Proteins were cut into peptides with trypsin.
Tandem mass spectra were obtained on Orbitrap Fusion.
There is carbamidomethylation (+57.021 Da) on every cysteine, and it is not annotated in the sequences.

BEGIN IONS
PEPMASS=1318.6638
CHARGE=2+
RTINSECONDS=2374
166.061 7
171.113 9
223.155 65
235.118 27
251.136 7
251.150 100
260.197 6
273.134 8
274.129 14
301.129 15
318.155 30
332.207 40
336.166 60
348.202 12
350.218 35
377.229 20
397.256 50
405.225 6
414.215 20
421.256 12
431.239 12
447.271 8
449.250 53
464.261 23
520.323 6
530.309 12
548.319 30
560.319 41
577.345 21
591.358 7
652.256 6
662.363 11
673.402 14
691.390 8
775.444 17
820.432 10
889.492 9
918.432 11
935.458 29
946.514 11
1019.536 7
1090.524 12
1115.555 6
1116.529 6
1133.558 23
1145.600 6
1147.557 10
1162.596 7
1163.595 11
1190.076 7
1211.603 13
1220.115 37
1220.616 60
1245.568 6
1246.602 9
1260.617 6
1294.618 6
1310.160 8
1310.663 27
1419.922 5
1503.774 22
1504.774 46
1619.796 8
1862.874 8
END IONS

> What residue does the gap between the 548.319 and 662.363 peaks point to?
Measured gap 114.044 versus residue mass 114.043: a match to asparagine (N).

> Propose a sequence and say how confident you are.
TPHLVNLNEDPLMSECLLYHIK, probability 0.99

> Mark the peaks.
ion	m/z
b3	336.166
b4	449.250
y3	397.256
y4	560.319
internal HLV	350.218
b5	548.319
b3-H2O	318.155
internal HLVN	464.261
b10	1133.558
y12	1503.774
internal LYH	414.215
b7	775.444
y5	673.402
b5-H2O	530.309
a4	421.256
b4-H2O	431.239
internal PHL	348.202
y7	946.514
b6	662.363
a2	171.113
b8	889.492
internal PHLV	447.271
prec-NH3 2+	1310.160
y9	1162.596
b10-NH3	1116.529
a5	520.323
y2	260.197
b10-H2O	1115.555

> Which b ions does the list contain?
b3, b4, b5, b6, b7, b8 and b10.